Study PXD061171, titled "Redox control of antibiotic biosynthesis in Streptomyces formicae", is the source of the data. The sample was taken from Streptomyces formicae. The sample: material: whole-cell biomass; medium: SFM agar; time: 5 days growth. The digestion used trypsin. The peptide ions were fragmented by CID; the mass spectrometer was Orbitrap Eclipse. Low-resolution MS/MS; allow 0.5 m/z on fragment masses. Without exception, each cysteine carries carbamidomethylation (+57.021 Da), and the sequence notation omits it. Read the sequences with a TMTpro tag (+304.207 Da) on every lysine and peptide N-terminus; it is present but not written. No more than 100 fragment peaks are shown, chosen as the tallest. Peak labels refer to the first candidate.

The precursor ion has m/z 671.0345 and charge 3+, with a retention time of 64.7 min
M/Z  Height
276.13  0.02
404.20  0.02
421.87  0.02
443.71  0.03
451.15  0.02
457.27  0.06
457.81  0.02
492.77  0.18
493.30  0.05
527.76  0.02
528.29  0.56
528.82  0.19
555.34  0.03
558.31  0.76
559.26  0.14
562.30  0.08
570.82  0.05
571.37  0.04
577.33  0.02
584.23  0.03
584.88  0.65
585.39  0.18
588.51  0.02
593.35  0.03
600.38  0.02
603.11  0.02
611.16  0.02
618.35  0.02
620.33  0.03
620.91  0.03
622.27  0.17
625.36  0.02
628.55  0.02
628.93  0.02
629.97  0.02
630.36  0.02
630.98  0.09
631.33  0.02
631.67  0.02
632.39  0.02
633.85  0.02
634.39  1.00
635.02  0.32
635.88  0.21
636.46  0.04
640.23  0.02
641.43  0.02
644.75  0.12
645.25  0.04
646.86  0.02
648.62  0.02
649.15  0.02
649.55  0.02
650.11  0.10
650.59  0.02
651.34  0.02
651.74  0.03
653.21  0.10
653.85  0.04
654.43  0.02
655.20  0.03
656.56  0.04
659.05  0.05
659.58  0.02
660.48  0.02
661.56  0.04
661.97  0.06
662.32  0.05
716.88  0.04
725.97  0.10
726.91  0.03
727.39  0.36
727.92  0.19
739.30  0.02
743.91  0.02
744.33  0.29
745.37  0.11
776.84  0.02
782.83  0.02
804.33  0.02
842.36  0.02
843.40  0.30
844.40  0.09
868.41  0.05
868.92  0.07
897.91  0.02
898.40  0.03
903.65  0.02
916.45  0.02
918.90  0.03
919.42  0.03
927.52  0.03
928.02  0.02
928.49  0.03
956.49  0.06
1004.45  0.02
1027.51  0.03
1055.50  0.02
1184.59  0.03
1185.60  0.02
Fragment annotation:
m/z 558.31: y5
m/z 744.33: y7
m/z 843.40: y8
m/z 956.49: y9
m/z 1027.51: y10
m/z 842.36: b5
m/z 492.77: b7^2
m/z 528.29: b8^2
m/z 584.88: b9^2
m/z 634.39: b10^2
m/z 727.39: b12^2
m/z 559.26: y5 13C
m/z 745.37: y7 13C
m/z 844.40: y8 13C
Top candidate: HAESLAAAIVADPGQTR (99%)
Modifications: only the fixed ones | Monoisotopic mass: 2010.0819 Da | Share of listed intensity explained: 54% | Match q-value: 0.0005 | Protein: TetR-family transcriptional regulator (KY5_3377c, A0A291QA98) | Location: 130-146 | Species: Streptomyces formicae